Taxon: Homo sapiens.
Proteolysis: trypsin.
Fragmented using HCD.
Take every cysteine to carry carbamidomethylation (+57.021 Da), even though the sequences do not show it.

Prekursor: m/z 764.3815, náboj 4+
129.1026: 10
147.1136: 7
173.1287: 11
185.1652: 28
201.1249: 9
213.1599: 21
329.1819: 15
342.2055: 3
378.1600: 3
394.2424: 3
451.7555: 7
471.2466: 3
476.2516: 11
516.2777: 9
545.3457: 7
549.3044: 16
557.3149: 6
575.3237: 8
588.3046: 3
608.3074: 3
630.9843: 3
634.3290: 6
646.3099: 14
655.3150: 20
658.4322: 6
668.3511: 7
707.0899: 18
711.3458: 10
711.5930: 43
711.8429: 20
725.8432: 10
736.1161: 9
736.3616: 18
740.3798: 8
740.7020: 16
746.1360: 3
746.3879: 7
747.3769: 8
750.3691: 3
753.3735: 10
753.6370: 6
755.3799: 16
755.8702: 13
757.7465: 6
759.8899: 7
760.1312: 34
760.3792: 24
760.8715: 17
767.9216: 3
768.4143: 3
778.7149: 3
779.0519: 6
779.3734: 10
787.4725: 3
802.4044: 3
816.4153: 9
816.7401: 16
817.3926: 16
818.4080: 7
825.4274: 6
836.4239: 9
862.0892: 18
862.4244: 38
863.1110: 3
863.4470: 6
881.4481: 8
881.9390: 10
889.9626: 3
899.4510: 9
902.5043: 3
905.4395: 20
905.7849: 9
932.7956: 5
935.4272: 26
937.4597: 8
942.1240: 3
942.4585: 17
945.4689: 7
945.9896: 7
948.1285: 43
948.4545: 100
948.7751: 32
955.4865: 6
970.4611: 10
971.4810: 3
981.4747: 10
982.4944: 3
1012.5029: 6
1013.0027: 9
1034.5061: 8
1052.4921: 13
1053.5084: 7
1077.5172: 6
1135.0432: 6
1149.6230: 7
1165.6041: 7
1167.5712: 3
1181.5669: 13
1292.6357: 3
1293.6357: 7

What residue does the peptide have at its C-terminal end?
Lysine (K)

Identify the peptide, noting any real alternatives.
LVEEHLDSEIQKLDQMDEDELERLK
Confidence: secure

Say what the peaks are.
948.4545 → y23^3+ isotope
948.1285 → y23^3+
862.4244 → y21^3+ isotope
760.1312 → parent-NH3^4+
185.1652 → a2
760.3792 → parent-NH3^4+ isotope
213.1599 → b2
905.4395 → b8-H2O
862.0892 → y21^3+
736.3616 → y24^4+ isotope
817.3926 → y13^2+
1052.4921 → b9
129.1026 → y1-H2O
711.3458 → y17^3+
736.1161 → y24^4+
816.4153 → y20^3+
1013.0027 → b17^2+ isotope
516.2777 → y8^2+
836.4239 → b7
740.3798 → y18^3+
881.4481 → y14^2+
1034.5061 → b9-H2O
147.1136 → y1
818.4080 → b7-H2O
945.9896 → b16-H2O^2+
1293.6357 → b11
545.3457 → y4
945.4689 → y15^2+
1165.6041 → b10
451.7555 → y7^2+
759.8899 → parent-H2O^4+
668.3511 → y16^3+
658.4322 → y5
1012.5029 → b17^2+
825.4274 → b14^2+
779.0519 → y19^3+ isotope
342.2055 → b3
778.7149 → y19^3+
1167.5712 → y19^2+
1292.6357 → y21^2+
394.2424 → y6^2+
608.3074 → b5
471.2466 → b4
902.5043 → y7
787.4725 → y6
767.9216 → b13^2+